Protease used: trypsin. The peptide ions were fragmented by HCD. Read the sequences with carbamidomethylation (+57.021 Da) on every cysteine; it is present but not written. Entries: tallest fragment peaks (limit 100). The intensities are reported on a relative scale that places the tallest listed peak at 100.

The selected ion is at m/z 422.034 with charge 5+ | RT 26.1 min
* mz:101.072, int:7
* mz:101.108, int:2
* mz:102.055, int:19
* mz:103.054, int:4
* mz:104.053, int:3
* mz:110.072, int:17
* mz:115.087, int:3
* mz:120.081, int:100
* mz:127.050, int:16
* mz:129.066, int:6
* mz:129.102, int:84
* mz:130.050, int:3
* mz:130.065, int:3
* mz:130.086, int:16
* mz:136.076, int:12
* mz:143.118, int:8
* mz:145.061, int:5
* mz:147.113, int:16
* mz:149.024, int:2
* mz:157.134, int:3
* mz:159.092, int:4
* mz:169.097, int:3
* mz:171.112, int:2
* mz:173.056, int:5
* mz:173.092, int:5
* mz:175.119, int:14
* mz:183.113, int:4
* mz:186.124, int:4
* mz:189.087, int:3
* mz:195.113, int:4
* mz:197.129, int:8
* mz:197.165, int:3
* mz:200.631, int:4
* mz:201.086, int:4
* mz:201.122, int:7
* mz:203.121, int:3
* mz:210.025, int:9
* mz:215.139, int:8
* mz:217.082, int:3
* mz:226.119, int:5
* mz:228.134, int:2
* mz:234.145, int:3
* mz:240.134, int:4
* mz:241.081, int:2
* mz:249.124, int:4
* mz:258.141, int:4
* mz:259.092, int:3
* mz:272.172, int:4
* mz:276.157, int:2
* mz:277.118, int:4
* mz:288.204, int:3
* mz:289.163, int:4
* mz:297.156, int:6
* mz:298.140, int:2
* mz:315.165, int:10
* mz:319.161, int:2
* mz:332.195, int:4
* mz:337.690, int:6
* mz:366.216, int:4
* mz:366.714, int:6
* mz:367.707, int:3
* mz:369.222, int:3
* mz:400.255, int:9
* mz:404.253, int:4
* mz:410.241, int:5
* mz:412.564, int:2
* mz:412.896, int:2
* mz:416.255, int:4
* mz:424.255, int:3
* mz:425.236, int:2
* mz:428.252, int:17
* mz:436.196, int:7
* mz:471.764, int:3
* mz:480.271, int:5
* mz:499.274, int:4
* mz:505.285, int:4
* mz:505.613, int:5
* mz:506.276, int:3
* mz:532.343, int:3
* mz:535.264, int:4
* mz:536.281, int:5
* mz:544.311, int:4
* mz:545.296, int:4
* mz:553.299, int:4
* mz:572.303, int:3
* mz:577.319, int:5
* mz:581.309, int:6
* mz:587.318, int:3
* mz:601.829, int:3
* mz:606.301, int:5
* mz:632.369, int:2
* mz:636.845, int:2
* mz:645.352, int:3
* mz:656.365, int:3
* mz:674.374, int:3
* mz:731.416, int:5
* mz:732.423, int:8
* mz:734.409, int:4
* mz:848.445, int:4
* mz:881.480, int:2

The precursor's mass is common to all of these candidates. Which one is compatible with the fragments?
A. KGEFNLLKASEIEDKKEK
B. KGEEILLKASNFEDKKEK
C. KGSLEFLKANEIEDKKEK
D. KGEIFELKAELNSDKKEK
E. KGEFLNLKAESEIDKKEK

Selected: D, KGEIFELKAELNSDKKEK. Matched b and y fragment ions: 7 for A, 6 for B, 6 for C, 12 for D and 7 for E.

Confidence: firm
Fragment assignments:
101.11	a_1
102.06	immonium E
120.08	immonium F
129.10	y_1-18
130.09	y_1-17
147.11	y_1
169.10	b_2-17
186.12	b_2
258.14	y_2-18
276.16	y_2
297.16	b_3-18
298.14	b_3-17
315.17	b_3
367.71	y_6(2+)
400.26	a_4
404.25	y_3
410.24	b_4-18
428.25	b_4
532.34	y_4
572.30	y_10-18(2+)
581.31	y_10(2+)
636.85	y_11-17(2+)
645.35	y_11(2+)
734.41	y_6
848.45	y_7